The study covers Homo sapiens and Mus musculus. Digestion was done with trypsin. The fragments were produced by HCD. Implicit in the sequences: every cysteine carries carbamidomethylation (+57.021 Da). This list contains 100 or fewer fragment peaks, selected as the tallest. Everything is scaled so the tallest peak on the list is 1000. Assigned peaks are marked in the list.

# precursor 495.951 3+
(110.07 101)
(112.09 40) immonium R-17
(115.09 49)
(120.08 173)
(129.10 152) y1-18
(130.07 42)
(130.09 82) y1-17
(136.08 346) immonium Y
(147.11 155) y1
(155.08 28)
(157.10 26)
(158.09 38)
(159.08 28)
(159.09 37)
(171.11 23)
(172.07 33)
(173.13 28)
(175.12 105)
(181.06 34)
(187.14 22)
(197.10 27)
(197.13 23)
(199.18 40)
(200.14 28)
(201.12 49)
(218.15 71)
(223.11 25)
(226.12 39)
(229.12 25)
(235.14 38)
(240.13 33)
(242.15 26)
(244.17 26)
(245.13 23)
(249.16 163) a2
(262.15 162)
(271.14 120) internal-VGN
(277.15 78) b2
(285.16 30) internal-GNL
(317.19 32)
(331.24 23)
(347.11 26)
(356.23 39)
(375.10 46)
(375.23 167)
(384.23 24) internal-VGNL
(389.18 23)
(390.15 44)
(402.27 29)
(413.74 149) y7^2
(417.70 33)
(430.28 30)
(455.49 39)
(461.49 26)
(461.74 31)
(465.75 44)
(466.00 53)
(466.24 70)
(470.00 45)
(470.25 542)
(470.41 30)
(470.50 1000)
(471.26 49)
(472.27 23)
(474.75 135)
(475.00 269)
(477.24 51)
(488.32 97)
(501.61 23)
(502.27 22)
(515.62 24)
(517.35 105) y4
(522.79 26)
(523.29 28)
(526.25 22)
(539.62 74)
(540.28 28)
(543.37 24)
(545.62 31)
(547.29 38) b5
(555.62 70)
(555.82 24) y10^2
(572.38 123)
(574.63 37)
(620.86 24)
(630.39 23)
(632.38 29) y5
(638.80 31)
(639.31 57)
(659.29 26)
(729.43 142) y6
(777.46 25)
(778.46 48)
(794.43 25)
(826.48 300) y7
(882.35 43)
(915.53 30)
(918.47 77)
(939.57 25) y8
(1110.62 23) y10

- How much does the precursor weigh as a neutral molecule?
  1484.831 Da, from (m/z − 1.00728) × 3.

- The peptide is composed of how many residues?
  It contains 13 residues.

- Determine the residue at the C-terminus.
  That is lysine (K).

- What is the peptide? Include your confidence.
  IYVGNLPPDIRTK
Reliability: high, 99%

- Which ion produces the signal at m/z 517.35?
  The ion y4 accounts for m/z 517.35: the last 4 residues (IRTK), charge 1+.

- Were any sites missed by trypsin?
  1 skipped, after R11.

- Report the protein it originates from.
  Serine/arginine-rich splicing factor 1 (SRSF1, Q07955, Homo sapiens), residues 18 to 30; the same sequence is also encoded elsewhere (other genes: 1).

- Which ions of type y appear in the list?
  y1, y4, y5, y6, y7, y8 and y10.